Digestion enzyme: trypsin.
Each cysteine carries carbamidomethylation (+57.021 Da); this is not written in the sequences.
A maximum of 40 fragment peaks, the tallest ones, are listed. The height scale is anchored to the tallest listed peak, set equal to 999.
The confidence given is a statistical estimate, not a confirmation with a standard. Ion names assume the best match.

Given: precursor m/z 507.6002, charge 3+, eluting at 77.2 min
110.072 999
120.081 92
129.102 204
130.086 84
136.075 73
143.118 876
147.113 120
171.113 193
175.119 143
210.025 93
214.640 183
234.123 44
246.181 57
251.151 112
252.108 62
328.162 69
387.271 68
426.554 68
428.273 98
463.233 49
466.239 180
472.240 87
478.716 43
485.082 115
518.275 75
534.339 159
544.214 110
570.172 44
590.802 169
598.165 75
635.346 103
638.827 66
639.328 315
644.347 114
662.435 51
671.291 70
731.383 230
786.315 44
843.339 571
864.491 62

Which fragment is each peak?
y1 +R 175.12, y3 +LV 387.27, y4 +F 534.34, y5 +K 662.44, y7 +SD 864.49, y10^2 +YEI 635.35, b2 +HN 252.11, b4 +YE 544.21, immonium H 110.07, immonium F 120.08, immonium Y 136.08

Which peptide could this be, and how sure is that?
HNYEISDKFLVR
Reliability: very high, 99%

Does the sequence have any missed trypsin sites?
The count is 1, after K8.

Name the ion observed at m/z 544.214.
That's b4 at m/z 544.214, in other words the first 4 residues (HNYE), charge 1+.

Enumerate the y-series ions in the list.
y1, y3, y4, y5, y7 and y10.

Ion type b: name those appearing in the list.
b2 and b4.